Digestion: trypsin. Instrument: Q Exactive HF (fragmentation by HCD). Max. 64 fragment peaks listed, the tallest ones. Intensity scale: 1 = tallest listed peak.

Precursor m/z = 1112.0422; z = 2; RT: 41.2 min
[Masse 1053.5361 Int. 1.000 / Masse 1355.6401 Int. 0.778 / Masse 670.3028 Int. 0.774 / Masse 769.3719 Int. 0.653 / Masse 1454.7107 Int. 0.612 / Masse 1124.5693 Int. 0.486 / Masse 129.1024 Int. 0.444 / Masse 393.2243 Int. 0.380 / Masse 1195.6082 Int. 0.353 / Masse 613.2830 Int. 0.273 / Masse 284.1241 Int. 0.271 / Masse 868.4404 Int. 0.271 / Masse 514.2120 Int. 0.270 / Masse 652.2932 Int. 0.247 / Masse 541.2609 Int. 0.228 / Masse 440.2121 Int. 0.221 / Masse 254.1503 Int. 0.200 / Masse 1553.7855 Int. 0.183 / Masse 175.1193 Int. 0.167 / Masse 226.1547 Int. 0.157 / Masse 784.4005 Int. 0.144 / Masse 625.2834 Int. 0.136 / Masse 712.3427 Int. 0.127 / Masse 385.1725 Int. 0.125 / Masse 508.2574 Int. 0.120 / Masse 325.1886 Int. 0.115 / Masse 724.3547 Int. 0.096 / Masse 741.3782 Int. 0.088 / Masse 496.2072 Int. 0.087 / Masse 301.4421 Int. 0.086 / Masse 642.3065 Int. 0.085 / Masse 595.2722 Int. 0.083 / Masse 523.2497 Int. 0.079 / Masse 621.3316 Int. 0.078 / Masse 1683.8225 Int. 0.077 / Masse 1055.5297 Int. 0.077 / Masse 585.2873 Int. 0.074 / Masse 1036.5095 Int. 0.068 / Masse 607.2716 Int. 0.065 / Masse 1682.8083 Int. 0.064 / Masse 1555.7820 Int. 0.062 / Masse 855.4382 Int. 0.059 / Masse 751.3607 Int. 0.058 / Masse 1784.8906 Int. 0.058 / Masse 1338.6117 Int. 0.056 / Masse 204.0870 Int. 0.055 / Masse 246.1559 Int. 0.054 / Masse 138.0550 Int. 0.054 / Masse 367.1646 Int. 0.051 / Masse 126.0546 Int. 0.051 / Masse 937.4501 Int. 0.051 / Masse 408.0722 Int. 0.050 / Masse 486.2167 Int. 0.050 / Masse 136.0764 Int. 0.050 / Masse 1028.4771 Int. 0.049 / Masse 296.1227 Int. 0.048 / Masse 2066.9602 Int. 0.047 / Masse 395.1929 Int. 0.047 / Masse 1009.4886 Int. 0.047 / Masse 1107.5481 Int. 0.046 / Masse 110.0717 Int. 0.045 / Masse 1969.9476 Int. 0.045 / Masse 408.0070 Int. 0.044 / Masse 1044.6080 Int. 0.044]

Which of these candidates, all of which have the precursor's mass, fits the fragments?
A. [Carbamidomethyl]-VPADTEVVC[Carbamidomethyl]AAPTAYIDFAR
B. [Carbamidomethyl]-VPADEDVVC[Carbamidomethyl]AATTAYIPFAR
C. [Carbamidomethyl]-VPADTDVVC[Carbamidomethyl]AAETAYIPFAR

Candidate A.

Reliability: good
Fragment matches:
175.1193: y1
246.1559: y2
393.2243: y3
508.2574: y4
621.3316: y5
784.4005: y6
855.4382: y7
1053.5361: y9
1124.5693: y10
1195.6082: y11
1355.6401: y12
1454.7107: y13
1553.7855: y14
1682.8083: y15
1969.9476: y18
2066.9602: y19
254.1503: b2
325.1886: b3
440.2121: b4
541.2609: b5
670.3028: b6
769.3719: b7
868.4404: b8
1028.4771: b9
1036.5095: y9-NH3
1107.5481: y10-NH3
1338.6117: y12-NH3
523.2497: b5-H2O
652.2932: b6-H2O
751.3607: b7-H2O
129.1024: a1
226.1547: a2
642.3065: a6
741.3782: a7
284.1241: int PAD
385.1725: int PADT
514.2120: int PADTE
613.2830: int PADTEV
136.0764: imm Y
1683.8225: y15 13C